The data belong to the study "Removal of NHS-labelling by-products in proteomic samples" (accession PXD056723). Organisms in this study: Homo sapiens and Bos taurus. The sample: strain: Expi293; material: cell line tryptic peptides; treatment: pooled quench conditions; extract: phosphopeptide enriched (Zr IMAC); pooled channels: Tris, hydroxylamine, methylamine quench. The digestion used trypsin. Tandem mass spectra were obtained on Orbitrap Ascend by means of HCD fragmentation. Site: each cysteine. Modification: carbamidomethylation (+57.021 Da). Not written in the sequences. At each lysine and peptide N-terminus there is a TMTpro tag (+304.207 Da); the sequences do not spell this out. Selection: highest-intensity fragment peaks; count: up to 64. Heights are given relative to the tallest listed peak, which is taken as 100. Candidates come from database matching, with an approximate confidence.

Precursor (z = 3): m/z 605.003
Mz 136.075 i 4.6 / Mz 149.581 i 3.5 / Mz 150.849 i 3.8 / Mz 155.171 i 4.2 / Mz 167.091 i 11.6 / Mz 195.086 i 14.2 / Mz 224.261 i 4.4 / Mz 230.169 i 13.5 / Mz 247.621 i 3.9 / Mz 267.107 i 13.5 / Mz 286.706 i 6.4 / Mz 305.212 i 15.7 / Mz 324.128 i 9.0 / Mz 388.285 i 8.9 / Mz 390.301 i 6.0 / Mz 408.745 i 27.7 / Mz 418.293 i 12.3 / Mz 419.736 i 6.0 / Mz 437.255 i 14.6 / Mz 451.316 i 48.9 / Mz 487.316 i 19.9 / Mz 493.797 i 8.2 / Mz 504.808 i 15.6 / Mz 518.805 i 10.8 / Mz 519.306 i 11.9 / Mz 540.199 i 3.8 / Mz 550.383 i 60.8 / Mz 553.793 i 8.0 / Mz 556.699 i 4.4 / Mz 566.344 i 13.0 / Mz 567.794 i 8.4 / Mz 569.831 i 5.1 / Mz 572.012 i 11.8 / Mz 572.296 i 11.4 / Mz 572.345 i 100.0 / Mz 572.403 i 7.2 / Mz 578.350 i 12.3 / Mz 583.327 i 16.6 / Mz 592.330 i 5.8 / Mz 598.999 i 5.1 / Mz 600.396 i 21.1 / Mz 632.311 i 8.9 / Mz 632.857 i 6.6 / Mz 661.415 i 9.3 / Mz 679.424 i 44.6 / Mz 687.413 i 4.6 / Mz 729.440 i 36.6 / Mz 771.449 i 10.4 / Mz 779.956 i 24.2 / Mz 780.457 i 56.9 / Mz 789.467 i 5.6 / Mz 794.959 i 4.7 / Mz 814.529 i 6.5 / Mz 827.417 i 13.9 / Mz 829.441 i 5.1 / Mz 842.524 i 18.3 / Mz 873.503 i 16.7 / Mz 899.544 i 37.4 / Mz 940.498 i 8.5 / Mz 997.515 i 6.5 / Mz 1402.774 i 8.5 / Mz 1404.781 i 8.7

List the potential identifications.
LS(+79.97)IEIGHEVK
Match probability: 99%

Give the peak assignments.
451.316	y1
550.383	y2
679.424	y3
408.745	y4++
873.503	y5
437.255	y5++
493.797	y6++
418.293	b1
827.417	b4
940.498	b5
997.515	b6
567.794	b7++
632.311	b8++
661.415	y3-H2O
487.316	b2-H3PO4
600.396	b3-H3PO4
729.440	b4-H3PO4
842.524	b5-H3PO4
899.544	b6-H3PO4
518.805	b7-H3PO4++
583.327	b8-H3PO4++
632.857	b9-H3PO4++
390.301	a1
572.345	precursor-H3PO4+++
598.999	precursor-H2O+++
167.091	internal GH-CO
195.086	internal GH
267.107	internal HE
324.128	internal GHE
305.212	intact tag
519.306	b7-H3PO4++ isotope

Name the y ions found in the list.
y1, y2, y3, y4, y5 and y6.